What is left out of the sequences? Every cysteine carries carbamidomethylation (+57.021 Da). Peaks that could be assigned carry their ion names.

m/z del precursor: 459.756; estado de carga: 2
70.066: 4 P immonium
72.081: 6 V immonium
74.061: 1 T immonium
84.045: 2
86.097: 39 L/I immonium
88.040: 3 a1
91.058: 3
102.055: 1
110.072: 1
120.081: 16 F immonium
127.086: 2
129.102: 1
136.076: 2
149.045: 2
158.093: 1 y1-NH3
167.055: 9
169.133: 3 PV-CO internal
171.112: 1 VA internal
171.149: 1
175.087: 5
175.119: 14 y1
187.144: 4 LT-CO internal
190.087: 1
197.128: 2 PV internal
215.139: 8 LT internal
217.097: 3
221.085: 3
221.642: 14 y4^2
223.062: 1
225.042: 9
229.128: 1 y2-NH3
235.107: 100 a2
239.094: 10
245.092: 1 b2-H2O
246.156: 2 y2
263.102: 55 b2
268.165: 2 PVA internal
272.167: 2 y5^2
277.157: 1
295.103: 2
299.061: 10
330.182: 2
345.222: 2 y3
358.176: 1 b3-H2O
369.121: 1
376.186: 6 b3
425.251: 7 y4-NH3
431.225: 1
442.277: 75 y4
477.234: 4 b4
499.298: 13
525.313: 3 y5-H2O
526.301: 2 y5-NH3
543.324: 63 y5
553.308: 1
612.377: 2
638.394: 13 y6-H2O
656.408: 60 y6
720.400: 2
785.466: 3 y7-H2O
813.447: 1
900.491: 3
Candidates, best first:
1. DFLTPVAR [0.99]
PTMs: none | Monoisotopic mass: 917.4971 Da | Matched intensity: 85% | Bond coverage: 6 of 7 | Taxon: Pseudomonas aeruginosa | Precursor neutral mass: 917.497 Da | Residues the ladder does not order: D1-F2

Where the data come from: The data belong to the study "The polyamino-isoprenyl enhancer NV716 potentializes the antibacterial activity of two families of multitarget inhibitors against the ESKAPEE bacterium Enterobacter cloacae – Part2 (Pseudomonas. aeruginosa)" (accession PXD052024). Organism(s): Pseudomonas aeruginosa BWHPSA046. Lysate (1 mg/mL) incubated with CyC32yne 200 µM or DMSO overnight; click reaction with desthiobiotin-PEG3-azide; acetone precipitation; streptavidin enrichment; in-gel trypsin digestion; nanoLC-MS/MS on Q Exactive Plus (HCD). Conditions of this sample: strain: PAO1; material: total cell lysate; extract: streptavidin enrichment of desthiobiotin-clicked proteins. The digest was prepared with trypsin. Instrument used: Q Exactive Plus. These are deconvoluted peaks, so an ion of higher charge, the precursor included, can appear at its 1+ m/z.